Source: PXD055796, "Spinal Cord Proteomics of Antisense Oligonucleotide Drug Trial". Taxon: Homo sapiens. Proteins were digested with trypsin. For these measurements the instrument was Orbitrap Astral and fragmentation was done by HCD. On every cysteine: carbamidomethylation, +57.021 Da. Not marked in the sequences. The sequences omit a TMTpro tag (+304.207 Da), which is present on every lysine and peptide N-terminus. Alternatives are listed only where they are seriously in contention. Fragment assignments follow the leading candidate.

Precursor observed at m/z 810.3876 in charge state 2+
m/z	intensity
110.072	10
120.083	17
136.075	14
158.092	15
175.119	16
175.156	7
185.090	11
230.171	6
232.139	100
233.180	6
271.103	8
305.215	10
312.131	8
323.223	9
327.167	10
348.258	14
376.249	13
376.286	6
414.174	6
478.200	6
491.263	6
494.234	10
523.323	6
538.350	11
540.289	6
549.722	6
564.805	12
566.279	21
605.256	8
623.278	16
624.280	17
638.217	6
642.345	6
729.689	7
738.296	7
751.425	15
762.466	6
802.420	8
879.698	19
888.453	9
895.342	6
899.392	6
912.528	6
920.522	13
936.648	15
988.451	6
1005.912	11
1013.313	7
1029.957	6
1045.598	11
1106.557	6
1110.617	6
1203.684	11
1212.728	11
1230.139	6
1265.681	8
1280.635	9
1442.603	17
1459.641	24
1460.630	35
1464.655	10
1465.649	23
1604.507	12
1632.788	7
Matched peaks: 175.119 (y1 +R); 232.139 (y2 +G); 494.234 (y4 +FD); 623.278 (y5 +E); 738.296 (y6 +D); 376.249 (b1 +A); 523.323 (b2 +F); 751.425 (b4 +EV); 158.092 (y1-NH3); 605.256 (y5-H2O); 348.258 (a1); 120.083 (immonium F); 305.215 (intact tag)
Assignment: AFEVMDEFDGR - 0.99
Mods: only the fixed ones; Elemental formula: C65[13C]7H107N15[15N]2O23S; Calculated monoisotopic mass: 1618.7622 Da; Explained intensity: 32%; Backbone bonds with an ion: 8 of 10; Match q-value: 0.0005; Source protein: Tight junction protein 2 (TJP2, Q9UDY2); Location: 139-149; Species: Homo sapiens; Order not fixed by the main ion series: E3-V4, F8-D9